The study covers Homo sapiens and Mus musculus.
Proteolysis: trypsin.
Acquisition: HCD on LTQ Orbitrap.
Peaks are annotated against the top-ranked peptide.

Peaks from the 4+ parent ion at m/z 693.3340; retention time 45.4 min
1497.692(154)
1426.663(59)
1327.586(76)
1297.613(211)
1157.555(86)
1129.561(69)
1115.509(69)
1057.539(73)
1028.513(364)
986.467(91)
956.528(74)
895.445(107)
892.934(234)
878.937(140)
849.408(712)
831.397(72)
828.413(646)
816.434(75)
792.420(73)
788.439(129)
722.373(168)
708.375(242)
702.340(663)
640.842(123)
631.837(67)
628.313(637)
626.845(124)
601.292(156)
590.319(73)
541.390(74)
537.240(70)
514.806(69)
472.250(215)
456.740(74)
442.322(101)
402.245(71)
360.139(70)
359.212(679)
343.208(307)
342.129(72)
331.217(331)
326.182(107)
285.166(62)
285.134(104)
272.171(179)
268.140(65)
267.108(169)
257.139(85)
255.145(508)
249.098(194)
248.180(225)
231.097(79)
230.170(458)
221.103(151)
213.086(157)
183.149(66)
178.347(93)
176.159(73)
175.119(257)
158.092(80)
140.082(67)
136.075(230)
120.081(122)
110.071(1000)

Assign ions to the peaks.
175.119  y1 +R
272.171  y2 +P
343.208  y3 +A
472.250  y4 +E
601.292  y5 +E
702.340  y6 +T
849.408  y7 +F
986.467  y8 +H
1115.509  y9 +E
1327.586  y11 +PD
359.212  b1 +(+229.16)-E
628.313  b4 +PGD
456.740  b6^2+ +QR
590.319  b9^2+ +PLG
640.842  b10^2+ +T
722.373  b11^2+ +Y
828.413  b13^2+ +PD
892.934  b14^2+ +E
158.092  y1-17
255.145  y2-17
326.182  y3-17
831.397  y7-18
895.445  b6-17
631.837  b10-18^2+
331.217  a1
213.086  int PD
231.097  int TE
249.098  int EH-18
257.139  int HF-28
267.108  int EH
285.134  int HF
285.166  int QR
342.129  int PDE
360.139  int TEE
110.071  immonium H
120.081  immonium F
136.075  immonium Y
230.170  intact tag

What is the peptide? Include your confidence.
(+229.16)-EPGDQRPLGTYPDEHFTEEAPR
Confidence: confident, 99%

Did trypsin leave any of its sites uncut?
The peptide contains none.

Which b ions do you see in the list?
b1, b4, b6, b9, b10, b11, b13 and b14.